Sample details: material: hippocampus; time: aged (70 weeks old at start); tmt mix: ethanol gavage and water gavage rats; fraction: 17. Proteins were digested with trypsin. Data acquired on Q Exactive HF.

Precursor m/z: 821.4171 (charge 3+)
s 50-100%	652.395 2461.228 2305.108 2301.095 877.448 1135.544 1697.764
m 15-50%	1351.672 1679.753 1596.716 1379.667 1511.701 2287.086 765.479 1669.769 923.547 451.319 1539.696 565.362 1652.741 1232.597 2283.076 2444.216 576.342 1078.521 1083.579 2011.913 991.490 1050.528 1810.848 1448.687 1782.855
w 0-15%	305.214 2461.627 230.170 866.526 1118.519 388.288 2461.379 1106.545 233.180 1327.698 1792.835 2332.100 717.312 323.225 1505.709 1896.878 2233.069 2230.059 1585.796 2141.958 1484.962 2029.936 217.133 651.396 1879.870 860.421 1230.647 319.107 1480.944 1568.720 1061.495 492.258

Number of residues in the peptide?
Length: 16 residues.

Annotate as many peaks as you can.
451.319 (y1); 565.362 (y2); 652.395 (y3); 765.479 (y4); 866.526 (y5); 923.547 (y6); 1083.579 (y7); 1230.647 (y8); 1327.698 (y9); 1585.796 (y12); 576.342 (b2); 877.448 (b4); 991.490 (b5); 1078.521 (b6); 1135.544 (b7); 1232.597 (b8); 1379.667 (b9); 1539.696 (b10); 1596.716 (b11); 1697.764 (b12); 1810.848 (b13); 2011.913 (b15); 860.421 (b4-NH3); 1061.495 (b6-NH3); 1118.519 (b7-NH3); 1679.753 (b12-H2O); 1792.835 (b13-H2O); 1879.870 (b14-H2O); 1050.528 (a6); 1351.672 (a9); 1511.701 (a10); 1568.720 (a11); 1669.769 (a12); 1782.855 (a13); 319.107 (int. C[Carbamidomethyl]GT); 305.214 (tag ion)

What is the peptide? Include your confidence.
[TMTpro]-RDWDNSGPFC[Carbamidomethyl]GTISNK[TMTpro], 99%

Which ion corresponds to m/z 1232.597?
Peak at m/z 1232.597, assigned b8: the first 8 residues (RDWDNSGP), charge 1+.

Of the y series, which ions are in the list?
y1, y2, y3, y4, y5, y6, y7, y8, y9 and y12.

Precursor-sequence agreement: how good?
We calculate m/z 821.4175, so the error is -0.4 ppm.

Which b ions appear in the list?
b2, b4, b5, b6, b7, b8, b9, b10, b11, b12, b13 and b15.